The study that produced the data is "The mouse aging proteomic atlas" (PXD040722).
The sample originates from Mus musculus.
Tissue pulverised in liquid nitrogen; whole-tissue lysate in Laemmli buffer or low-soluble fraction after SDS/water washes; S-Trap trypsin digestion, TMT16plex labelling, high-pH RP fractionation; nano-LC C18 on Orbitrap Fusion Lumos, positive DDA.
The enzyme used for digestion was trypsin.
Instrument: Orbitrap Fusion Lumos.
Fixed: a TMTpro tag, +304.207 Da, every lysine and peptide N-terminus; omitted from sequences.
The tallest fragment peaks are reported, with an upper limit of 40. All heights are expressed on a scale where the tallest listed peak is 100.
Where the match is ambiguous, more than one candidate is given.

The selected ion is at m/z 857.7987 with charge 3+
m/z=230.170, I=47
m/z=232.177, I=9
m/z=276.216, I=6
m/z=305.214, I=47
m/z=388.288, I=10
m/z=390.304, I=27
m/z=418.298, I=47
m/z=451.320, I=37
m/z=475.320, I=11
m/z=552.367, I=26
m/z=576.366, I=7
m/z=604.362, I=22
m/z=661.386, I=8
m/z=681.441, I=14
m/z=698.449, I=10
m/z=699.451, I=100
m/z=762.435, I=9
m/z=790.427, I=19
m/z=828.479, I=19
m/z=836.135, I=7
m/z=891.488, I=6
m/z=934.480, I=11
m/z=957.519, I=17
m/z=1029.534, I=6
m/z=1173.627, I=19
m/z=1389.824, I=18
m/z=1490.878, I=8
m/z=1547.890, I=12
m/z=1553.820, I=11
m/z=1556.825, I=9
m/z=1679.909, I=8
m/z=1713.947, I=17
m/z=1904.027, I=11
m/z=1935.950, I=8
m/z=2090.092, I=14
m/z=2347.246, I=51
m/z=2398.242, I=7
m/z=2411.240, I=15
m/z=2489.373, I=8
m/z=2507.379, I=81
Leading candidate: LGEGEGSM(ox)TKEEFTK, probability 99%
Mods: oxidation on M8
Error: +0.9 ppm
Share of listed intensity explained: 45%
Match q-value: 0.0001
Protein: Sorting nexin-6 (Snx6, Q6P8X1)
Residues: 110-124
Organism: Mus musculus
Measured neutral mass: 2570.374 Da
Order not shown by the fragments: G6-S7, E12-F13
Fragment ions: 305.21: tag ion | 390.30: a1 | 418.30: b1 | 451.32: y1 | 475.32: b2 | 552.37: y2 | 576.37: a3 | 604.36: b3 | 661.39: b4 | 762.44: a5 | 790.43: b5 | 828.48: y4 | 891.49: y10^2 | 934.48: b7 | 957.52: y5 | 1389.82: y6 | 1490.88: y7 | 1679.91: b11-CH4SO | 1904.03: y12-CH4SO | 2090.09: y14-CH4SO